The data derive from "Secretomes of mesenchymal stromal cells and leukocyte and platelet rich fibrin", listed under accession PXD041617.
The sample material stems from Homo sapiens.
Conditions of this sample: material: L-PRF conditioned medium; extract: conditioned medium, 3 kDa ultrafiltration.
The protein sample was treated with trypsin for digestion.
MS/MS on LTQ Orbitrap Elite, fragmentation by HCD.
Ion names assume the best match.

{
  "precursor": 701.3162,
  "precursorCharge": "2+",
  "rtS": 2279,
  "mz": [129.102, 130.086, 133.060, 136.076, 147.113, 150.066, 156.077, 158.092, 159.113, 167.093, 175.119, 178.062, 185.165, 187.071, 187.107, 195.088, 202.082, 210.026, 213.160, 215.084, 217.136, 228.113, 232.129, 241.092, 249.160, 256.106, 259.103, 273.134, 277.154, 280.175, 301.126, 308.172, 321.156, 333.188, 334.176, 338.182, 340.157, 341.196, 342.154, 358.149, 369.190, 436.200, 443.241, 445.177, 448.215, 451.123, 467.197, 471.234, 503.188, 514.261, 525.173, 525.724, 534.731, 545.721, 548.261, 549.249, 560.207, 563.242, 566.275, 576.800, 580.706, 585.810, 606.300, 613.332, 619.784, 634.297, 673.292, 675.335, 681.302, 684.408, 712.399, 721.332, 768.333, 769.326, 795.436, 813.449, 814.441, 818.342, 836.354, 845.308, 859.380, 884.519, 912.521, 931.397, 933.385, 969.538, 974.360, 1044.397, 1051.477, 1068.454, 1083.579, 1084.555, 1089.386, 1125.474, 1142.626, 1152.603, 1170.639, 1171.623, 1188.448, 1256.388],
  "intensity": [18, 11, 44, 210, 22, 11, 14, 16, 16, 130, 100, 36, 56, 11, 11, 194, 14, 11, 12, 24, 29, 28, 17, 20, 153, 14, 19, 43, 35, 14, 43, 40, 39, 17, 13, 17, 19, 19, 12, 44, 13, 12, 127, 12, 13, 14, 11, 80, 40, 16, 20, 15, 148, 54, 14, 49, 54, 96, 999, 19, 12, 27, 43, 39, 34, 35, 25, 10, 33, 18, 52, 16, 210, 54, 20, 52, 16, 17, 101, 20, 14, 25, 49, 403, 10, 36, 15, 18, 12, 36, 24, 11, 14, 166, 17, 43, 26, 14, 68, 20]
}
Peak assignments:
y1	175.119
y2	338.182
y4	566.275
y5	681.302
y6	768.333
y7	931.397
y8	1068.454
y8²⁺	534.731
y9	1125.474
y9²⁺	563.242
y10²⁺	619.784
b2	277.154
b3	334.176
b4	471.234
b5	634.297
b6	721.332
b7	836.354
y1-NH3	158.092
y2-NH3	321.156
y4-H2O	548.261
y4-NH3	549.249
y8-H2O²⁺	525.724
b7-H2O	818.342
a2	249.160
a4	443.241
a5	606.300
internal GH-CO	167.093
internal GH	195.088
internal HY-CO	273.134
internal HY	301.126
internal LGH	308.172
internal GHY	358.149
internal HYSD	503.188
immonium Y	136.076
Shortlist:
* YLGHYSDPMYR (0.99)
PTMs: none; Formula: C64H88N16O18S; Monoisotopic mass: 1400.6183 Da; Error: -0.3 ppm; Share of listed intensity explained: 71%; Cleavages seen: 9 of 10; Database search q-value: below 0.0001; Protein: Thrombospondin-1 (THBS1, P07996); Taxon: Homo sapiens; Neutral mass: 1400.618 Da; Cleavage: one end was not made by the enzyme; Order taken from the database: P8-M9